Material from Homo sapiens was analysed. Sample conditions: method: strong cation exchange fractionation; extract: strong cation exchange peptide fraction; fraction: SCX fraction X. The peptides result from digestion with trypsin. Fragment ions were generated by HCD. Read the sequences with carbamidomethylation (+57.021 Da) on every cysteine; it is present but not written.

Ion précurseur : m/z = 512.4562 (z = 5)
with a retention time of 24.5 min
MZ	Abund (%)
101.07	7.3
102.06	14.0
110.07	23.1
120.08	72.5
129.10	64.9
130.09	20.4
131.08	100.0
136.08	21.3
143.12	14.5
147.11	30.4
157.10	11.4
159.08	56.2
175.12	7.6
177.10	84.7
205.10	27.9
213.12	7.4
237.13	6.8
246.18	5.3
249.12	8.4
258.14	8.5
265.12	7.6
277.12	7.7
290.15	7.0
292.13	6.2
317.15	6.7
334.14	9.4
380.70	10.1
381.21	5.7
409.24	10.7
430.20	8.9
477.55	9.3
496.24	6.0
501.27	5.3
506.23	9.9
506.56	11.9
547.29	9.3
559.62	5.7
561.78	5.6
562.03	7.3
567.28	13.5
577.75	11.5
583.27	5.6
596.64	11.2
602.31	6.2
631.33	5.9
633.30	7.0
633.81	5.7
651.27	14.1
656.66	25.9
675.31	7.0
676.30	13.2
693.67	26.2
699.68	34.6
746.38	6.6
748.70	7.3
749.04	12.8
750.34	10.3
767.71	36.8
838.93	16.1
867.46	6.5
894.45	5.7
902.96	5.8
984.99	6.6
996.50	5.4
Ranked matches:
- SAVGFEYQGKTEKHESQKDYVK [99%]
Modified residues: none | Molecular formula: C113H172N30O38 | Mass error: -0.1 ppm | Cleavages seen: 15 of 21 | Measured neutral mass: 2557.245 Da
Annotated peaks:
101.07 → imm. Q
102.06 → imm. E
110.07 → imm. H
120.08 → imm. F
129.10 → y1-H2O
130.09 → y1-NH3
131.08 → a2
136.08 → imm. Y
147.11 → y1
157.10 → internal VG
159.08 → b2
177.10 → internal GF-CO
205.10 → internal GF
246.18 → y2
249.12 → internal FE-CO
258.14 → b3
277.12 → internal FE
292.13 → internal YQ
334.14 → internal GFE
409.24 → y3
559.62 → y14+++
567.28 → y9++
602.31 → y15+++
631.33 → y10++
656.66 → y16+++
699.68 → y17+++
746.38 → y12++
748.70 → y18+++
749.04 → y18+++ iso1
767.71 → y19+++
838.93 → y14++
867.46 → y7
894.45 → y15-NH3++
902.96 → y15++
996.50 → y8